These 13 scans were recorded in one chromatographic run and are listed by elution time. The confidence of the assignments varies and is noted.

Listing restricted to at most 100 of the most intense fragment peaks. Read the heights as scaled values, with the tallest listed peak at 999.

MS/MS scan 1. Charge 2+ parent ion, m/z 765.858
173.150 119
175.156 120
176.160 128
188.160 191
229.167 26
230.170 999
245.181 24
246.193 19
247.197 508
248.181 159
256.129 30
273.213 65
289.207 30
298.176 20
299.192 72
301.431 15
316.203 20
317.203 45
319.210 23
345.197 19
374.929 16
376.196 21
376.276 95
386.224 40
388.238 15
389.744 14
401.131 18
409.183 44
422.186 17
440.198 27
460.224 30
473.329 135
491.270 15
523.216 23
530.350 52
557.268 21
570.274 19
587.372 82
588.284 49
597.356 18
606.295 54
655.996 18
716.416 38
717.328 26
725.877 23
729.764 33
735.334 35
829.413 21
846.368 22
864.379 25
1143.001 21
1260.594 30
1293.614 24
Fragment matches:
ion	m/z
cleaved tag	230.170
a(1)	289.207
b(1)	317.203
y(1)	376.276
b(2)-H2O	386.224
y(2)	473.329
y(3)	530.350
y(4)	587.372
b(4)-H3PO4	588.284
y(5)	716.416
b(5)-H3PO4	717.328
b(6)-H3PO4	846.368
Candidates, best first:
1) [TMT6plex]-SSS[Phospho]DEEGGPK[TMT6plex]: 0.45
2) [TMT6plex]-SS[Phospho]SDEEGGPK[TMT6plex]: 0.45
3) [TMT6plex]-S[Phospho]SSDEEGGPK[TMT6plex]: 0.10

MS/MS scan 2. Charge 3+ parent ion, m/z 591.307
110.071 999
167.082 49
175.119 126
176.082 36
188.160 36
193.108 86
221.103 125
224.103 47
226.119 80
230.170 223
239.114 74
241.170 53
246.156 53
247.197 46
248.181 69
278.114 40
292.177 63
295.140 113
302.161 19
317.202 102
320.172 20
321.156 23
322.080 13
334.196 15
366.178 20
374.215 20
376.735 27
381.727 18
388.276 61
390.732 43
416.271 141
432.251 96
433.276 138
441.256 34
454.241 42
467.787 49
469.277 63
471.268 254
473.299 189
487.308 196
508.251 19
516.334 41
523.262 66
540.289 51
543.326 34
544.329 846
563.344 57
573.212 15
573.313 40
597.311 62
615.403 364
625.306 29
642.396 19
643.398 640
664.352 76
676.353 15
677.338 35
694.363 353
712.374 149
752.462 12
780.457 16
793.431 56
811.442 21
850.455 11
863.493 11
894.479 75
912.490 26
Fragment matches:
ion	m/z
imm(H)	110.071
y(1)	175.119
internal HT-H2O	221.103
internal PQ	226.119
cleaved tag	230.170
internal HT	239.114
y(2)	246.156
b(1)	317.202
internal PGS[Phospho]	322.080
y(3)	374.215
b(6)-H2O++	381.727
a(2)	388.276
b(6)++	390.732
b(2)	416.271
b(7)-H2O++	432.251
b(7)++	441.256
y(4)-NH3	454.241
y(4)	471.268
b(3)	487.308
a(4)	516.334
y(5)-H3PO4	540.289
b(4)	544.329
y(6)-H3PO4	597.311
a(5)	615.403
b(5)	643.398
y(7)-H3PO4	694.363
a(6)	752.462
b(6)	780.457
y(8)-H3PO4	793.431
b(7)-H2O	863.493
y(9)-H3PO4	894.479
Candidates, best first:
1) [TMT6plex]-SVAGVHTVPGS[Phospho]PQAR: 0.85
2) [TMT6plex]-SVAGVHT[Phospho]VPGSPQAR: 0.15
Explained intensity: 74%
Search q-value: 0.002

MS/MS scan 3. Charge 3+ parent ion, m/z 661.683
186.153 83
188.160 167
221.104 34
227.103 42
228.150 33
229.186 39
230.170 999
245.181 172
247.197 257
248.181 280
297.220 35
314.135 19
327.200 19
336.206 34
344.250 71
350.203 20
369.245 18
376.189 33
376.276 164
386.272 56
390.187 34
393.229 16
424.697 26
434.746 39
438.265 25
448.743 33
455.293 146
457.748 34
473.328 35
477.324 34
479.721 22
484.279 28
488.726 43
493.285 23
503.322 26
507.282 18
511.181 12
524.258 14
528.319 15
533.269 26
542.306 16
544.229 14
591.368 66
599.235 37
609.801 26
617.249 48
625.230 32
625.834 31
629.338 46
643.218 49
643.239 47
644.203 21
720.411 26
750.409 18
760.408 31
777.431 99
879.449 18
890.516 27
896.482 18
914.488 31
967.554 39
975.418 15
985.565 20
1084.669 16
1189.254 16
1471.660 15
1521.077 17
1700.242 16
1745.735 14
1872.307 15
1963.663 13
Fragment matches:
ion	m/z
b(2)-H3PO4++	228.150
cleaved tag	230.170
internal PES	314.135
y(1)	376.276
b(1)	386.272
b(4)++	390.187
b(5)-H2O++	424.697
b(6)-H3PO4++	448.743
b(2)-H3PO4	455.293
y(2)	477.324
b(6)-H2O++	488.726
y(3)	591.368
y(4)	720.411
y(5)-NH3	760.408
y(5)	777.431
y(6)	890.516
b(6)-H3PO4	896.482
Candidates, best first:
1) [TMT6plex]-RS[Phospho]PESQVIGENTK[TMT6plex]: 0.95
Explained intensity: 45%
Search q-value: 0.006

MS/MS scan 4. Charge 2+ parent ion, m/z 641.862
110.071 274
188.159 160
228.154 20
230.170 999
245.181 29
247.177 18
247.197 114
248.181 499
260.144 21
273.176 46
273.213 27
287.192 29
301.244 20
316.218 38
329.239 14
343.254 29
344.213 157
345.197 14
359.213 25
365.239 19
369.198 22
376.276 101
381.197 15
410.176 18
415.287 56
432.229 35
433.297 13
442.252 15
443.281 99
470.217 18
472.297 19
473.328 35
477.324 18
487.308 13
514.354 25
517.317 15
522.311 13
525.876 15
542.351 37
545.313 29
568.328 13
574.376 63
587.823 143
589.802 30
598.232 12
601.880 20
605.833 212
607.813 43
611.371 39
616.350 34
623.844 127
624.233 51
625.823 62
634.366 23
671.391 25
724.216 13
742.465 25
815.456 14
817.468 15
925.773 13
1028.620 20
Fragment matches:
ion	m/z
cleaved tag	230.170
a(1)	316.218
b(1)	344.213
y(1)	376.276
a(2)	415.287
b(2)	443.281
y(2)	477.324
a(3)	514.354
b(3)	542.351
y(3)	574.376
b(4)-H3PO4	611.371
y(5)-H3PO4	742.465
Candidates, best first:
1) [TMT6plex]-NVVS[Phospho]PTK[TMT6plex]: 0.95
Explained intensity: 40%
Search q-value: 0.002

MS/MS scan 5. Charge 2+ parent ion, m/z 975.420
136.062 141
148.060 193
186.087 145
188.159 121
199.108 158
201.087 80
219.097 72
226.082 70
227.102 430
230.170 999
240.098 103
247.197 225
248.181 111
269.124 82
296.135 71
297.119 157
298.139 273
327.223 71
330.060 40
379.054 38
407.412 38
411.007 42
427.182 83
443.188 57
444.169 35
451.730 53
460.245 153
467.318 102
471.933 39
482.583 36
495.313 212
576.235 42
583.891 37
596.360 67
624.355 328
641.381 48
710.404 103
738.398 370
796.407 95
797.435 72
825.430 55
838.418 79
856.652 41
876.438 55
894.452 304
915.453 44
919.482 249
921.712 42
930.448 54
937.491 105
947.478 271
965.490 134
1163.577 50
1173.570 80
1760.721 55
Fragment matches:
ion	m/z
y(1)	148.060
internal GGA	186.087
y(2)-H2O	201.087
y(2)	219.097
cleaved tag	230.170
internal PAE	298.139
b(1)	327.223
internal PEAE	427.182
y(5)-H2O	443.188
y(5)-NH3	444.169
a(3)	467.318
b(3)	495.313
a(4)	596.360
b(4)	624.355
a(5)	710.404
b(5)	738.398
a(6)	797.435
b(6)	825.430
b(7)-H3PO4	894.452
b(8)-H3PO4	965.490
Candidates, best first:
1) [TMT6plex]-PPAENSS[Phospho]APEAEQGGAE: 0.98
Explained intensity: 52%
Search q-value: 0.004

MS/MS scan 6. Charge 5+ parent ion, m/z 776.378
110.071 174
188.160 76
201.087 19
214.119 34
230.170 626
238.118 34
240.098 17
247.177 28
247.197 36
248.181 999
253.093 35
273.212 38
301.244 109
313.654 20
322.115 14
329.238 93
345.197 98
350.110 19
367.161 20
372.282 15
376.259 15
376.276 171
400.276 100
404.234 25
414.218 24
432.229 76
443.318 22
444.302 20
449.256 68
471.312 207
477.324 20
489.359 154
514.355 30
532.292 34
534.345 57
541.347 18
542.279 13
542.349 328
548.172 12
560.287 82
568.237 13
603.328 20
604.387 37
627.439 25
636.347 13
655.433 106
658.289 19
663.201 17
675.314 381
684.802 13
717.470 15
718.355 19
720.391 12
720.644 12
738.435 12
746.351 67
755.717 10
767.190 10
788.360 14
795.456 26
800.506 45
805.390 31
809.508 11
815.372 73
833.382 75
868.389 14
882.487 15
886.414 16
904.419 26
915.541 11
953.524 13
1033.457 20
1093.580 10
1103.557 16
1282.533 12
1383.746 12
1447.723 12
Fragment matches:
ion	m/z
cleaved tag	230.170
y(1)	376.276
a(2)	443.318
b(2)	471.312
y(2)	489.359
a(3)	514.355
b(3)	542.349
a(4)	627.439
b(4)	655.433
b(17)++	1103.557
Candidates, best first:
1) [TMT6plex]-IQALRQMNEGAIDC[Carbamidomethyl]VNYEGQSAYDVADM[Oxidation]LK[TMT6plex] as its M+1 isotope: 0.15
2) [TMT6plex]-IQALRQMN[Deamidated]EGAIDC[Carbamidomethyl]VNYEGQSAYDVADM[Oxidation]LK[TMT6plex]: 0.10
3) [TMT6plex]-IQALRQMNEGAIDC[Carbamidomethyl]VNYEGQ[Deamidated]SAYDVADM[Oxidation]LK[TMT6plex]: 0.10
4) [TMT6plex]-IQALRQMNEGAIDC[Carbamidomethyl]VN[Deamidated]YEGQSAYDVADM[Oxidation]LK[TMT6plex]: 0.10

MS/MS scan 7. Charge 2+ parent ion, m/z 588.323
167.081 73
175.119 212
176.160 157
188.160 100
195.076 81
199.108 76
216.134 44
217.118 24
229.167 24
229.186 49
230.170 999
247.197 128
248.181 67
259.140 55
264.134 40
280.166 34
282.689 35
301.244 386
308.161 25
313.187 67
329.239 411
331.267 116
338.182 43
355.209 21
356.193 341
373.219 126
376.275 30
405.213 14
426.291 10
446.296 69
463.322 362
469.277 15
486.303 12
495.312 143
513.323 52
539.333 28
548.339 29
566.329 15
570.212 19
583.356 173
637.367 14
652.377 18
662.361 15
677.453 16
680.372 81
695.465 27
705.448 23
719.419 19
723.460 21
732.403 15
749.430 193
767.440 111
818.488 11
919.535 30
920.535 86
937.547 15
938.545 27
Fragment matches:
ion	m/z
y(1)	175.119
internal PT	199.108
cleaved tag	230.170
y(2)-NH3	259.140
a(1)	301.244
b(1)	329.239
y(3)-H2O	355.209
y(3)-NH3	356.193
y(3)	373.219
b(2)	426.291
y(4)-NH3	469.277
y(4)	486.303
b(3)-H3PO4	495.312
parent-H3PO4++	539.333
y(5)-NH3	566.329
y(5)	583.356
y(6)-H3PO4	652.377
b(5)-H3PO4	705.448
y(7)-H3PO4	749.430
Candidates, best first:
1) [TMT6plex]-VPS[Phospho]PLPTR: 0.99
Explained intensity: 60%
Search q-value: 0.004

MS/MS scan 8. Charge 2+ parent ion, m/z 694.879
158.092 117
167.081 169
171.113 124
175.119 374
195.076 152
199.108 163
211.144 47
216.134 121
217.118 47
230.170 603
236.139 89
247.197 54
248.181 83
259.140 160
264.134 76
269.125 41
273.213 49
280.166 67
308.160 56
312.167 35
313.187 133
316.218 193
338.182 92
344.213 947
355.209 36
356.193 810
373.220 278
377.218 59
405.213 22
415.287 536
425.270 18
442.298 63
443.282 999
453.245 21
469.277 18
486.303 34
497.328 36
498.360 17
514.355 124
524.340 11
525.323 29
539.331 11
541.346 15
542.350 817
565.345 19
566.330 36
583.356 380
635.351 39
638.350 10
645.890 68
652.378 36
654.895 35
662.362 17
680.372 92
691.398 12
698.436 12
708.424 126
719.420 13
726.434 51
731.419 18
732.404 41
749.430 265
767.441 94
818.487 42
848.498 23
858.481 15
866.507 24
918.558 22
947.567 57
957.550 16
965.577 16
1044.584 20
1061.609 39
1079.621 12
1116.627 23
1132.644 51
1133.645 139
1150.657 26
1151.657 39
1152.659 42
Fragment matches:
ion	m/z
y(1)-NH3	158.092
internal PT-CO	171.113
y(1)	175.119
internal PT	199.108
internal PL	211.144
cleaved tag	230.170
y(2)-NH3	259.140
a(1)	316.218
b(1)	344.213
y(3)-H2O	355.209
y(3)-NH3	356.193
y(3)	373.220
a(2)	415.287
b(2)-H2O	425.270
b(2)	443.282
y(4)-NH3	469.277
y(4)	486.303
a(3)	514.355
b(3)-H2O	524.340
b(3)-NH3	525.323
b(3)	542.350
y(5)-H2O	565.345
y(5)-NH3	566.330
y(5)	583.356
parent-H3PO4++	645.890
y(6)-H3PO4	652.378
b(5)-H3PO4	708.424
y(7)-H3PO4	749.430
y(8)-H3PO4	848.498
b(7)-H3PO4	918.558
y(9)-H3PO4	947.567
Candidates, best first:
1) [TMT6plex]-NVVPS[Phospho]PLPTR: 0.99
Explained intensity: 75%
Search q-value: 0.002

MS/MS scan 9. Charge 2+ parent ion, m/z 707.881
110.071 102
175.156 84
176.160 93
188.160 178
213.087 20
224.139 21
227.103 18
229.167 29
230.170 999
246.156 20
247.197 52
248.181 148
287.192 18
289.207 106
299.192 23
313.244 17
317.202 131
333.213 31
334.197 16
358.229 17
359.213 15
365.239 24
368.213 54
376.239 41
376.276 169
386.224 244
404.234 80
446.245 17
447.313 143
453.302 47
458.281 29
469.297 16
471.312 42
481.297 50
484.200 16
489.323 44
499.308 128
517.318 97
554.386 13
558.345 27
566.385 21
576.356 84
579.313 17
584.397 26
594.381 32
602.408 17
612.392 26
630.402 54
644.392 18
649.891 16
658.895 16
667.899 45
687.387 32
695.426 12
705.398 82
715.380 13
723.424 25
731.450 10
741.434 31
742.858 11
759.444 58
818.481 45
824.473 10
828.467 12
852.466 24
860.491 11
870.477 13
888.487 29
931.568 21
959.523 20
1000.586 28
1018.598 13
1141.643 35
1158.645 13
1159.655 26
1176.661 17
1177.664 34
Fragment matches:
ion	m/z
cleaved tag	230.170
a(1)	289.207
b(1)	317.202
y(1)	376.276
b(2)-H3PO4	386.224
y(2)	447.313
b(2)	484.200
b(3)-H3PO4	499.308
y(3)-H2O	558.345
y(3)	576.356
b(4)-H3PO4	612.392
parent-H3PO4++	658.895
y(4)-H2O	687.387
y(4)	705.398
b(5)-H3PO4	741.434
y(5)	818.481
b(6)-H3PO4	870.477
y(6)	931.568
y(7)-H3PO4	1000.586
Candidates, best first:
1) [TMT6plex]-SS[Phospho]LIEEAK[TMT6plex]: 0.80
2) [TMT6plex]-S[Phospho]SLIEEAK[TMT6plex]: 0.20

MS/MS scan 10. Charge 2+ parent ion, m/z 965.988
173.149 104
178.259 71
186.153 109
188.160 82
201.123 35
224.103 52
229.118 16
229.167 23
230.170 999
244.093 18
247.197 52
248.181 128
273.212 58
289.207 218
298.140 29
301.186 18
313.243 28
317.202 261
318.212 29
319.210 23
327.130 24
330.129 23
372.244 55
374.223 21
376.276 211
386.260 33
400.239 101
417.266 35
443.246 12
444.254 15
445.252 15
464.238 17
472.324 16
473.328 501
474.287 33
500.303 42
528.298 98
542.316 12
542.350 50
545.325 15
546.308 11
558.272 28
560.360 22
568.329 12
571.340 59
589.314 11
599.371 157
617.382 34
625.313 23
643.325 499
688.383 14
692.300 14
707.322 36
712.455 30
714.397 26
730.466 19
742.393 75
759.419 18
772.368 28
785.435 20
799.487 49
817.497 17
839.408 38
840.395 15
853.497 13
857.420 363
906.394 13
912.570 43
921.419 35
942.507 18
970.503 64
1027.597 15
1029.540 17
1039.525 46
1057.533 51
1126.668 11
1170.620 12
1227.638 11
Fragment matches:
ion	m/z
cleaved tag	230.170
a(1)	289.207
b(1)	317.202
internal DVD	330.129
y(1)	376.276
b(2)-CH4SO	400.239
b(2)	464.238
y(2)	473.328
b(3)-CH4SO	528.298
y(3)-H2O	542.350
y(3)	560.360
y(4)-H2O	599.371
y(4)	617.382
b(4)-CH4SO	643.325
b(4)	707.322
y(5)-H2O	712.455
y(5)	730.466
b(5)-CH4SO	742.393
y(6)-H3PO4	799.487
b(6)-CH4SO	857.420
y(7)-H3PO4	912.570
b(6)	921.419
b(7)-CH4SO	970.503
y(8)-H3PO4	1027.597
y(9)-H3PO4	1126.668
Candidates, best first:
1) [TMT6plex]-SM[Oxidation]QDVDLS[Phospho]LGSPK[TMT6plex]: 0.98
Explained intensity: 70%
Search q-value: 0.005

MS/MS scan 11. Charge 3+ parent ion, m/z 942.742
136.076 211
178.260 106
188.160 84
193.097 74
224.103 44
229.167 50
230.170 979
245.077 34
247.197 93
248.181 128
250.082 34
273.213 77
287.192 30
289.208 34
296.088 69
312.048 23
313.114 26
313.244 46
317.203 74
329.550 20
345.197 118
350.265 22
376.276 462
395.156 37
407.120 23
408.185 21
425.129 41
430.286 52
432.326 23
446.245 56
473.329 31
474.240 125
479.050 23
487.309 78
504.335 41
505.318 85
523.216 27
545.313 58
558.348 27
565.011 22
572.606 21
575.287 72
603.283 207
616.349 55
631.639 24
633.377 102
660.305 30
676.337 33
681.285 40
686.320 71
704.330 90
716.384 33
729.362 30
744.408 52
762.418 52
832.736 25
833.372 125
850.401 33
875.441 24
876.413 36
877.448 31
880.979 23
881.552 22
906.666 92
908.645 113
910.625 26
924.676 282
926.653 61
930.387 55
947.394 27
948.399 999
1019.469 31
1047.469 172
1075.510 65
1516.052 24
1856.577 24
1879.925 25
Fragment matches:
ion	m/z
imm(Y)	136.076
cleaved tag	230.170
internal ED	245.077
a(1)	317.203
b(1)	345.197
y(1)	376.276
a(2)	446.245
b(2)	474.240
y(2)-H2O	487.309
y(2)	505.318
a(3)	575.287
b(3)	603.283
y(3)-NH3	616.349
y(3)	633.377
a(4)	676.337
b(4)-H2O	686.320
b(4)	704.330
y(4)-H2O	744.408
y(4)	762.418
b(5)	833.372
y(5)	877.448
b(6)-H2O	930.387
b(6)	948.399
a(7)	1019.469
b(7)	1047.469
y(7)-H2O	1075.510
Candidates, best first:
1) [TMT6plex]-DEETEDVLAS[Phospho]N[Deamidated]GYESDEQEK[TMT6plex]: 0.85
Explained intensity: 65%

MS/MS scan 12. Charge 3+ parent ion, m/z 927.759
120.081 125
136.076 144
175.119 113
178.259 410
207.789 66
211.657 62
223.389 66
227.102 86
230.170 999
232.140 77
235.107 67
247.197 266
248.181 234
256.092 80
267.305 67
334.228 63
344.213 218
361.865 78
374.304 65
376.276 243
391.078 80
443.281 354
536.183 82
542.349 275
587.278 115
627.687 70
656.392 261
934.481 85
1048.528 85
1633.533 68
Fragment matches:
ion	m/z
imm(Y)	136.076
cleaved tag	230.170
b(1)	344.213
y(1)	376.276
b(2)	443.281
b(3)	542.349
b(4)	656.392
b(6)	934.481
b(7)	1048.528
Candidates, best first:
1) [TMT6plex]-NVVNYDNVVDTGS[Phospho]ETDEEDK[TMT6plex] as its M+1 isotope: 0.35
2) [TMT6plex]-NVVNYDNVVDTGSET[Phospho]DEEDK[TMT6plex] as its M+1 isotope: 0.30
3) [TMT6plex]-NVVNYDNVVDT[Phospho]GSETDEEDK[TMT6plex] as its M+1 isotope: 0.25

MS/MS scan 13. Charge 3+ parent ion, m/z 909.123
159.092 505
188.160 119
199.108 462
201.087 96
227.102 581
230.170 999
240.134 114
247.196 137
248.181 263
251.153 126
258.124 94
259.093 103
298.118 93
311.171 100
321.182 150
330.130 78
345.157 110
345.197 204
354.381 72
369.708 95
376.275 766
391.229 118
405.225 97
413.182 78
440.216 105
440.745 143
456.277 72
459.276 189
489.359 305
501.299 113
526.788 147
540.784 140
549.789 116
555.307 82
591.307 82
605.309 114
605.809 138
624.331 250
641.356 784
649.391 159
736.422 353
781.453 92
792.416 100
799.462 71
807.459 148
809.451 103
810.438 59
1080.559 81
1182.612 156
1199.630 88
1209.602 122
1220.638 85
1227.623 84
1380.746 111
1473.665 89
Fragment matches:
ion	m/z
imm(W)	159.092
internal PE-CO	199.108
internal AE	201.087
internal PE	227.102
cleaved tag	230.170
internal PAA	240.134
b(2)++	251.153
internal WA	258.124
internal EE	259.093
internal PAAA	311.171
b(4)-H3PO4++	321.182
internal AEE	330.130
internal WAS	345.157
b(1)	345.197
b(5)-H3PO4++	369.708
y(1)	376.275
b(6)-H3PO4++	405.225
internal PEW	413.182
internal PAAAE	440.216
b(7)-H3PO4++	440.745
y(2)	489.359
b(2)	501.299
b(9)-H3PO4++	540.784
b(3)-NH3	555.307
b(10)-H3PO4++	605.309
b(10)-H3PO4++ isotope	605.809
b(4)-H3PO4	641.356
y(3)	649.391
y(4)	736.422
y(5)	807.459
b(6)-H3PO4	809.451
b(9)-H3PO4	1080.559
b(10)-H3PO4	1209.602
Candidates, best first:
1) [TMT6plex]-DRAS[Phospho]PAAAEEVVPEWASC[Carbamidomethyl]LK[TMT6plex] as its M+1 isotope: 0.90
Explained intensity: 75%

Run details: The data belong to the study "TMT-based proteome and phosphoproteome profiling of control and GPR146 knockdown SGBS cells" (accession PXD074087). The sample is from Homo sapiens. The sample: strain: SGBS; material: preadipocyte cells; extract: TiO2-enriched phosphopeptides; multiplexed conditions: control and GPR146 knockdown, 3 replicates each. Cleavage enzyme: trypsin. The fragmentation method was HCD, and the measurements were made on Orbitrap Fusion Lumos.